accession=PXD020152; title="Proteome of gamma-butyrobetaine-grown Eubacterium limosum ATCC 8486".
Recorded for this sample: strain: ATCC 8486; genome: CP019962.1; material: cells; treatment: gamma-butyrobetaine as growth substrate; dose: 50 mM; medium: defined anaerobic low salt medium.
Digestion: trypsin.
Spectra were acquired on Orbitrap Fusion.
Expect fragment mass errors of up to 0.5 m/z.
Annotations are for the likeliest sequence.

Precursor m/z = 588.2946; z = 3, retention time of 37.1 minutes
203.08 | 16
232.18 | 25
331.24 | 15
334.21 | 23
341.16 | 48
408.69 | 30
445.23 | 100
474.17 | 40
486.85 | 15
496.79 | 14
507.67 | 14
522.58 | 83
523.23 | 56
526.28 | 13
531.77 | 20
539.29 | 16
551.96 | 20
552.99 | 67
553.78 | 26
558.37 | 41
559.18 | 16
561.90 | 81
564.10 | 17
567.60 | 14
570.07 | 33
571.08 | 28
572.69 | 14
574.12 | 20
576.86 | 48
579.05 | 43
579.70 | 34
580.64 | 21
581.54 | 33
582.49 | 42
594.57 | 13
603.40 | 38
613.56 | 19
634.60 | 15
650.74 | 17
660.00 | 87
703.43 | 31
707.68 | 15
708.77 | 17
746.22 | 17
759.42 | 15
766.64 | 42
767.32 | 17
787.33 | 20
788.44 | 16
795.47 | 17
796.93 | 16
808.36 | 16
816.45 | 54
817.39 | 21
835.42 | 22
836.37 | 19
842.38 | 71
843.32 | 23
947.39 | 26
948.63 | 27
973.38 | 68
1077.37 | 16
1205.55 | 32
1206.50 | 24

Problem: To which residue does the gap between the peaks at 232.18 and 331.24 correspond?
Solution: Observed difference: 99.06. Matching residue: valine (V). Residue mass: 99.07.

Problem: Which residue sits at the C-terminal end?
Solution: Arginine, written R.

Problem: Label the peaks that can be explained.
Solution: 232.18 is y2 | 331.24 is y3 | 445.23 is y4 | 558.37 is y5 | 703.43 is b6 | 1205.55 is b10 | 603.40 is b10 2+ | 660.00 is b11 2+ | 766.64 is b13 2+ | 408.69 is y7 2+ or b7 2+ | 474.17 is y8 2+ or b8 2+ | 816.45 is y7 or b7 | 947.39 is b8 or y8 | 582.49 is precursor-H2O 3+ | 559.18 is y5 isotope | 1206.50 is b10 isotope

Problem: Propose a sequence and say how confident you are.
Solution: LPSEFELMEELNVGR - confident

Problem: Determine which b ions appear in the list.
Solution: b6, b10, b11 and b13.

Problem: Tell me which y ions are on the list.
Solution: y2, y3, y4 and y5.

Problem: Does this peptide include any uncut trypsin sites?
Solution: None were missed.